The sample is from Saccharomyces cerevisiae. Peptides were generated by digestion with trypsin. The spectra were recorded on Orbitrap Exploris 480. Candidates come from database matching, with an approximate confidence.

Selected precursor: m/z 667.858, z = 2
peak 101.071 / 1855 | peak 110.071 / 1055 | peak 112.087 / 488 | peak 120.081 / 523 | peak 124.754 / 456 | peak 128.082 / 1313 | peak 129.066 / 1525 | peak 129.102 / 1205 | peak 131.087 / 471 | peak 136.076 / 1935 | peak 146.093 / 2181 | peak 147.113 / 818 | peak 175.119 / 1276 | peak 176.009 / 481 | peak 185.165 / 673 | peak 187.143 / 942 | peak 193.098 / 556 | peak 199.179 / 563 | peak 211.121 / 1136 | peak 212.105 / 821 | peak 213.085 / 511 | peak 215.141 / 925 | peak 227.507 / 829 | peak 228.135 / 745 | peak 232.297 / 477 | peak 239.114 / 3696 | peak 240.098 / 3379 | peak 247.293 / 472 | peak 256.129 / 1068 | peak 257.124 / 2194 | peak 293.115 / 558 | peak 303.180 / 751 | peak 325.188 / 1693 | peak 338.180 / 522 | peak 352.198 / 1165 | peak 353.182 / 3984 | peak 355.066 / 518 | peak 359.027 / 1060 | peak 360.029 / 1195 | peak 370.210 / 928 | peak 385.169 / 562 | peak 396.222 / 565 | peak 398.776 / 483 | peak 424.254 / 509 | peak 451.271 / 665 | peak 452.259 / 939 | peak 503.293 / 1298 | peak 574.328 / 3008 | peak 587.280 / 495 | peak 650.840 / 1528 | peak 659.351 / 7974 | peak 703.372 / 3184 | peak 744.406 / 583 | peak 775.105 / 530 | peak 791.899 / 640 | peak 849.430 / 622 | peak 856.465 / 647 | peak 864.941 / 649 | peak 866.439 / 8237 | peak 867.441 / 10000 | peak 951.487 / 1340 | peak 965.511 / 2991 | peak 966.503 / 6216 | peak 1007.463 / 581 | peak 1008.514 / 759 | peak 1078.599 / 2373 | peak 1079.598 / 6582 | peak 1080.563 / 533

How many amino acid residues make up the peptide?
Residues: 12.

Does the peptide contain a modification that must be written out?
No reportable modification.

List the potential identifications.
QQLVYEASLAGR
Probability correct: 99%

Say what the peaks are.
866.439 (y8), 659.351 (precursor-NH3^2+), 353.182 (b3-NH3), 239.114 (b2-H2O), 240.098 (b2-NH3), 703.372 (y7), 574.328 (y6), 965.511 (y9), 1078.599 (y10), 257.124 (b2), 136.076 (immonium Y), 101.071 (a1), 129.066 (AG internal), 503.293 (y5), 175.119 (y1), 352.198 (b3-H2O), 452.259 (b4-NH3), 370.210 (b3), 303.180 (y3), 451.271 (b4-H2O), 293.115 (YE internal), 112.087 (immonium R-NH3)

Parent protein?
Cytochrome c oxidase assembly protein COX16, mitochondrial (COX16, P47081), residues 13 to 24.

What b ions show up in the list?
b2 and b3.